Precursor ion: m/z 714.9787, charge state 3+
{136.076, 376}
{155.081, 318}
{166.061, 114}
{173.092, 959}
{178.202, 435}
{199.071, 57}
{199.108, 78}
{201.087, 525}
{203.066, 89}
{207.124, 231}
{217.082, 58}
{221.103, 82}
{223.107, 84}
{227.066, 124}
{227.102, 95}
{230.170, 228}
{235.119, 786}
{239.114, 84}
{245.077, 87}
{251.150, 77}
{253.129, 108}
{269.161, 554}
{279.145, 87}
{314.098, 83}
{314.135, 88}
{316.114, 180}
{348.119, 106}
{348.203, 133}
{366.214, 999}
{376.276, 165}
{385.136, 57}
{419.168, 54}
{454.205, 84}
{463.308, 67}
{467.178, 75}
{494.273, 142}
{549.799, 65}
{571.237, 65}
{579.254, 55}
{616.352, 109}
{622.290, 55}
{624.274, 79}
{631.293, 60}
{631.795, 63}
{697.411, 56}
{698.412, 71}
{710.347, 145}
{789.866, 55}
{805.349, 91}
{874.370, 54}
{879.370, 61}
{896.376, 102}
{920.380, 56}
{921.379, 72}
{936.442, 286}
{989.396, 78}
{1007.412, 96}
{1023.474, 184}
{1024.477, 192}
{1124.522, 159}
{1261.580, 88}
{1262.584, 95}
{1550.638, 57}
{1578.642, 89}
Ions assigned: immonium Y 136.076, a2 173.092, internal-ES-18 199.071, internal-PE-28 199.108, b2 201.087, internal-DS 203.066, internal-PH-28 207.124, internal-ES 217.082, internal-HT-18 221.103, internal-ED-18 227.066, internal-PE 227.102, internal-PH 235.119, internal-HT 239.114, internal-ED 245.077, y2-18 251.150, y2 269.161, internal-SPE 314.135, b3 316.114, y3-18 348.203, y3 366.214, b4-18 385.136, internal-TSQH 454.205, internal-DSYT 467.178, y5 494.273, internal-PESEGA 571.237, y12-18^2 622.290, y12^2 631.293, y12^2 isotope 631.795, y7 710.347, y9 936.442, y10 1023.474, y10 isotope 1024.477, y11 1124.522, y12 1261.580, y12 isotope 1262.584
Assignment: AEDSYTSQHTSPESEGAPHL, probability 99%
Chemical formula: C89H131N25O37 | Monoisotopic mass: 2141.9138 Da | Bond coverage: 10 of 19 | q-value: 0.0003 | Taxon: Mus musculus | Measured neutral mass: 2141.914 Da

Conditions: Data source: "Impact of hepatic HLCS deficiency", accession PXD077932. Organism: Mus musculus. Recorded for this sample: run type: fraction series; material: liver; genotype: Hlcs floxed; time: 24 h fasted; tmt mix: eGFP-injected control and iCre-injected Hlcs liver knockout; fraction: 6. Cleavage enzyme: trypsin. MS2 spectra: HCD, acquired on Orbitrap Fusion Lumos.